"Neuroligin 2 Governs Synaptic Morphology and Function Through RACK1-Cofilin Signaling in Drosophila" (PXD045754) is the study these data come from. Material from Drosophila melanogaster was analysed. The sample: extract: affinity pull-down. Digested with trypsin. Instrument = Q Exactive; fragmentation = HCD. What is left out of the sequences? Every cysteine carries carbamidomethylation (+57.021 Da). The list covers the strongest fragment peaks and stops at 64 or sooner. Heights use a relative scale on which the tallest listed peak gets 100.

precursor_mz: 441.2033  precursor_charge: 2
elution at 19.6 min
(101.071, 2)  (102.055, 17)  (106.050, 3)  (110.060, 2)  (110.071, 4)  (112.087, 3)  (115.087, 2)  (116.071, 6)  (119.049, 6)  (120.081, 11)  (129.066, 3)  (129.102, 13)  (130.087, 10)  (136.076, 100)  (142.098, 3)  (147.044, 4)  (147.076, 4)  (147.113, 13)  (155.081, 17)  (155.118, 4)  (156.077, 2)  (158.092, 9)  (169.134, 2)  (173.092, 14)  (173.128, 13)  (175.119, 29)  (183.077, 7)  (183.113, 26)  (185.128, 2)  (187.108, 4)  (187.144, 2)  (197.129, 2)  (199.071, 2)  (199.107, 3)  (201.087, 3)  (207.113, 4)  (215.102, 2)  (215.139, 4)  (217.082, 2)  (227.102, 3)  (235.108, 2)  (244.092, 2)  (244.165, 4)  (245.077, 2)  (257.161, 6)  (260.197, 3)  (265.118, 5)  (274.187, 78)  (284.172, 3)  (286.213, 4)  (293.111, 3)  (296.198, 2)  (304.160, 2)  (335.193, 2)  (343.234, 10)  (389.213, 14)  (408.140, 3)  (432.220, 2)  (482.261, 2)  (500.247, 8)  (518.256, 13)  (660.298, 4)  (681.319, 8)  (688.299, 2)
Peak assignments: {"175.119": "y1", "274.187": "y2", "389.213": "y3", "518.256": "y4", "681.319": "y5", "201.087": "b2", "158.092": "y1-NH3", "257.161": "y2-NH3", "500.247": "y4-H2O", "183.077": "b2-H2O", "102.055": "a1", "173.092": "a2", "187.108": "internal-DV-CO", "207.113": "internal-AY-CO", "215.102": "internal-DV", "217.082": "internal-ED-CO", "235.108": "internal-AY", "245.077": "internal-ED", "265.118": "internal-YE-CO", "293.111": "internal-YE", "408.140": "internal-YED", "112.087": "Imm-R-NH3", "136.076": "Imm-Y"}
Ranked matches:
  EAYEDVR (0.99)
Formula: C37H56N10O15 | Mass error: -0.7 ppm | Matched intensity: 61% | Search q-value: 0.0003 | Order not shown by the fragments: E1-A2